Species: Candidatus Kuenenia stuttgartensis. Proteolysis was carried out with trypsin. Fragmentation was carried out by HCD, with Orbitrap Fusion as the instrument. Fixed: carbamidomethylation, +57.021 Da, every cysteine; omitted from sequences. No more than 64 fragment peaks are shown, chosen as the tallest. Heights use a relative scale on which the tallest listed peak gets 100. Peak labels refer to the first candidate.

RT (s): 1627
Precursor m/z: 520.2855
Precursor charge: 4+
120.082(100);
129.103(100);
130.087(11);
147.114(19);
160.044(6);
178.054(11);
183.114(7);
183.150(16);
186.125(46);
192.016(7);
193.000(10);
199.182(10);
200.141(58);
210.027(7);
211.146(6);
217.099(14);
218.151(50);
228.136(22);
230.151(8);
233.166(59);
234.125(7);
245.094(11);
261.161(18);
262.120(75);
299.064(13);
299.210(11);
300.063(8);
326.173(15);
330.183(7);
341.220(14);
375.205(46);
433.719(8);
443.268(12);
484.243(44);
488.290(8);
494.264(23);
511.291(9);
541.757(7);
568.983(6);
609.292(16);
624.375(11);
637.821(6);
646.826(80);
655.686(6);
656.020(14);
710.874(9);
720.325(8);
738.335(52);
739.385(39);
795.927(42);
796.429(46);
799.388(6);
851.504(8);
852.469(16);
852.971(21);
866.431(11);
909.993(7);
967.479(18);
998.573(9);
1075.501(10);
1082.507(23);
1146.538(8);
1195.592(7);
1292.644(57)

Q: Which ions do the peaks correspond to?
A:
  147.114 y1
  218.151 y2
  494.264 y4
  609.292 y5
  738.335 y6
  866.431 y7
  433.719 y7^2+
  967.479 y8
  484.243 y8^2+
  1082.507 y9
  541.757 y9^2+
  1195.592 y10
  1292.644 y11
  646.826 y11^2+
  710.874 y12^2+
  739.385 y13^2+
  795.927 y14^2+
  852.469 y15^2+
  655.686 y17^3+
  261.161 b2
  375.205 b3
  488.290 b4
  129.103 y1-18
  130.087 y1-17
  200.141 y2-18
  720.325 y6-18
  637.821 y11-18^2+
  233.166 a2
  183.150 int PI-28
  186.125 int GK
  211.146 int PI
  228.136 int NL
  230.151 int TK
  234.125 int FN-28
  262.120 int FN
  299.210 int LGK
  326.173 int PID
  341.220 int NLL
  120.082 immonium F
  656.020 y17^3+ isotope
  796.429 y14^2+ isotope
  852.971 y15^2+ isotope

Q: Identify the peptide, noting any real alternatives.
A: IFNLLGKPIDTKEDFEAK, 0.99

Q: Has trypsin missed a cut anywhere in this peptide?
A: Uncut after K12; total 1.

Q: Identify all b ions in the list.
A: b2, b3 and b4.

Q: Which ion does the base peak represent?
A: The peak at m/z 120.082 is the ion immonium F, which here means the immonium ion of phenylalanine.